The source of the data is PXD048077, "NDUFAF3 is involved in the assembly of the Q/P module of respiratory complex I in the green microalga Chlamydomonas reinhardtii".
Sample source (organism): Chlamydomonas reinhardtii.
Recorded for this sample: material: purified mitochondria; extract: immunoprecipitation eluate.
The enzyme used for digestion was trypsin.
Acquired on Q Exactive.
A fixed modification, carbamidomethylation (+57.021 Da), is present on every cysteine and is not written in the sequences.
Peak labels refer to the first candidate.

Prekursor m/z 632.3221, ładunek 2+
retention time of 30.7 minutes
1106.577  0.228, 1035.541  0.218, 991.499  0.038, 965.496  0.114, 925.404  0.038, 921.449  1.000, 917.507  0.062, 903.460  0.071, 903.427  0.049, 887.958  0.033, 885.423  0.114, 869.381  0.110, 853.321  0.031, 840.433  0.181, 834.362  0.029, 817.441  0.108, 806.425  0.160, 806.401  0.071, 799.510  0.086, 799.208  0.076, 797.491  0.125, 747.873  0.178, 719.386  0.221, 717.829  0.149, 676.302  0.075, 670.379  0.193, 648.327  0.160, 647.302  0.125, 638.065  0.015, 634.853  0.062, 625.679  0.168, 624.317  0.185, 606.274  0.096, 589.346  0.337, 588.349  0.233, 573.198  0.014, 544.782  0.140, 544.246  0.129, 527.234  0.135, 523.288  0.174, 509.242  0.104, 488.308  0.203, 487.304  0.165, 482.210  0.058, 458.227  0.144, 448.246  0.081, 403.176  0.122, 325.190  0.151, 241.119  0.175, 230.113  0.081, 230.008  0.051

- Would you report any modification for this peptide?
  No modification to report.

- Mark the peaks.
  b3 (230.113); b4-18 (325.190); b5 (458.227); y5 (487.304); y11-17^2+ (544.782); y6 (588.349); b7 (676.302); y7 (719.386); y8 (806.425); b9 (834.362); y9-18 (903.427); y9 (921.449)

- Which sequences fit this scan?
  SAALDSMTGALAR [confident, 99%]

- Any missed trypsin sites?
  No site was missed.

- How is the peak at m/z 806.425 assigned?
  The identity of the m/z 806.425 peak is y8: the last 8 residues (SMTGALAR), charge 1+.

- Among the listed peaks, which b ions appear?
  b3, b5, b7 and b9.

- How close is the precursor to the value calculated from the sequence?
  The mass error is +0.6 ppm, as the calculated m/z is 632.3217.